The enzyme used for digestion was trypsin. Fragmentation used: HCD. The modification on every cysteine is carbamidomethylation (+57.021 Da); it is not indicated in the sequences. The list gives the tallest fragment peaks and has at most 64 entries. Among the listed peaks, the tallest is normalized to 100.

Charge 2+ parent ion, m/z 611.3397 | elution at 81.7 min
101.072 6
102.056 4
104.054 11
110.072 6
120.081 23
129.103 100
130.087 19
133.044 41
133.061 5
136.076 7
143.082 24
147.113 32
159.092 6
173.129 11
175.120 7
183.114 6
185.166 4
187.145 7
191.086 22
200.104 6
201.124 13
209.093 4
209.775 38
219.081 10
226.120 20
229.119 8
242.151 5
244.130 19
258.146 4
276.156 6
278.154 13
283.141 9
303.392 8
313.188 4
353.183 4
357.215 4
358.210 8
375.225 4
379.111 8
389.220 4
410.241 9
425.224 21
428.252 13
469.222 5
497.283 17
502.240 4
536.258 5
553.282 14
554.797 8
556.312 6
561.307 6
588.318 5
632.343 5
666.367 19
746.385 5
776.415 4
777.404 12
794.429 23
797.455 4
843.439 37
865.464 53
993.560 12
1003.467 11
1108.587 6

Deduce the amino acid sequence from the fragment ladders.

Precursor m/z 611.3397 at 2+ works out to 1220.665 Da neutral mass.

Reading the y ions from the C-terminus, with water plus a proton (19.018) as the start:
y1 147.113: +128.095 = K
y2 278.154: +131.041 = M
y3 425.224: +147.070 = F
y4 553.282: +128.058 = Q
y5 666.367: +113.085 = L/I
y6 794.429: +128.062 = Q
y7 865.464: +71.035 = A
y8 993.560: +128.096 = K
y9 1108.587: +115.027 = D
Step from the last y ion to MH+: 113.09 = L/I

b series from the N-terminal end, starting value H+ (1.007):
b2 229.119: +228.112 = a gap that could be D + L/I, or E + V, or M + P
b3 357.215: +128.096 = K
b4 428.252: +71.037 = A
b5 556.312: +128.060 = Q
b7 797.455: +241.143 = a gap that could be L/I + Q
Step from the final b ion to the whole peptide (MH+ - H2O): 406.21 = residues left unassigned

The peptide assignment is LDKAQLQFMK, for which the calculated mass is 1220.659 Da. Telling L from I takes more than these masses.

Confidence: very high
Identified fragments: 101.072 = immonium Q; 104.054 = immonium M; 120.081 = immonium F; 129.103 = y1-H2O; 130.087 = y1-NH3; 147.113 = y1; 200.104 = AQ internal; 201.124 = a2; 229.119 = b2; 242.151 = QL internal; 244.130 = DK internal; 278.154 = y2; 313.188 = AQL internal; 357.215 = b3; 389.220 = LQF internal; 410.241 = b4-H2O; 425.224 = y3; 428.252 = b4; 497.283 = y8(2+); 536.258 = y4-NH3; 553.282 = y4; 554.797 = y9(2+); 556.312 = b5; 666.367 = y5; 777.404 = y6-NH3; 794.429 = y6; 797.455 = b7; 865.464 = y7; 993.560 = y8; 1108.587 = y9